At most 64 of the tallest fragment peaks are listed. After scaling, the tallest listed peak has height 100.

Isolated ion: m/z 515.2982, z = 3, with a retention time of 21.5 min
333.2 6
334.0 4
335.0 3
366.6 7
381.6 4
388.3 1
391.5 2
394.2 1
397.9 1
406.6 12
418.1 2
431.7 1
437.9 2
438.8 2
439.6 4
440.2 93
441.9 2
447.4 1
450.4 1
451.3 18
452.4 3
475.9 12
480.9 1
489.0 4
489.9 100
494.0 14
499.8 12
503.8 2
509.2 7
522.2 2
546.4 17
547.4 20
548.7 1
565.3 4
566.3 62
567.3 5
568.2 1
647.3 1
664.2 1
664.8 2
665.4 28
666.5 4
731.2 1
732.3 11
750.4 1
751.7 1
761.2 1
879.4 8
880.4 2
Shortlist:
#1 (itraq8)-LQWM(ox)VDK(itraq8) (99%)
Mods: an iTRAQ 8-plex tag on the N-terminus, oxidation on M4 and an iTRAQ 8-plex tag on K7 | Calculated monoisotopic mass: 1542.8690 Da | Precursor mass error: +2.5 ppm | Protein: Glutamate--tRNA ligase, cytoplasmic (GUS1, P46655) | Protein positions: 443-449 | Observed mass: 1542.873 Da
Peak identities: 451.3 = y1 +K(itraq8) | 566.3 = y2 +D | 665.4 = y3 +V | 333.2 = y3++ | 406.6 = y4++ +M(ox) | 499.8 = y5++ +W | 546.4 = b2 +(itraq8)-LQ | 732.3 = b3 +W | 879.4 = b4 +M(ox) | 440.2 = b4++ | 489.9 = b5++ +V | 547.4 = b6++ +D | 452.4 = y1 13C | 567.3 = y2 13C | 666.5 = y3 13C | 880.4 = b4 13C

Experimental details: The origin of the sample is Saccharomyces cerevisiae. The proteins underwent trypsin digestion. Dissociation method: CID. Fragment masses are of low resolution, good to about 0.5 m/z.